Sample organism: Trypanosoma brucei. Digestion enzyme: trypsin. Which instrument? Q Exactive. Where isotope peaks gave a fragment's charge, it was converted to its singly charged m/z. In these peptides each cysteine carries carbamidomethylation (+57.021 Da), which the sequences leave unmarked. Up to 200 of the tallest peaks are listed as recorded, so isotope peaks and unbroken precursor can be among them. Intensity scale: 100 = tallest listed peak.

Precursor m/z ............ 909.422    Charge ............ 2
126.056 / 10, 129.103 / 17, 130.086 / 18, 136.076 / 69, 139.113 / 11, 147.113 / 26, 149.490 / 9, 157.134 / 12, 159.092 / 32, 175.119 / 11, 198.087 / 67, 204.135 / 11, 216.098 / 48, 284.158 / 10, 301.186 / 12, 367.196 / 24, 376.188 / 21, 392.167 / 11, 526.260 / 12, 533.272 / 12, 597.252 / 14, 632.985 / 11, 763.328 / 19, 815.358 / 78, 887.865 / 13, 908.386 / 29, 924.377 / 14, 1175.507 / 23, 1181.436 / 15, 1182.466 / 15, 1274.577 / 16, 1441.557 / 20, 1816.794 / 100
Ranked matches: {"GSALSGAVCTVAFDDYGK": "fairly confident, 90%"}
Modifications: only the fixed ones; Molecular formula: C78H120N20O28S; Explained intensity: 52%; Bonds covered: 8 of 17; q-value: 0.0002; Protein: Pre-mRNA-processing factor 19 (30J2.70, Q585U7); Residues: 431-448; Protein's organism: Trypanosoma brucei; Residues whose order the peaks leave open: G1-A3, L4-A7, C9-V11, A12-F13
Explained peaks:
147.113 → y1
204.135 → y2
367.196 → y3
597.252 → y5
815.358 → y7
1175.507 → y10
1274.577 → y11
216.098 → b3
129.103 → y1-18
130.086 → y1-17
198.087 → b3-18
526.260 → b7-18
136.076 → Imm-Y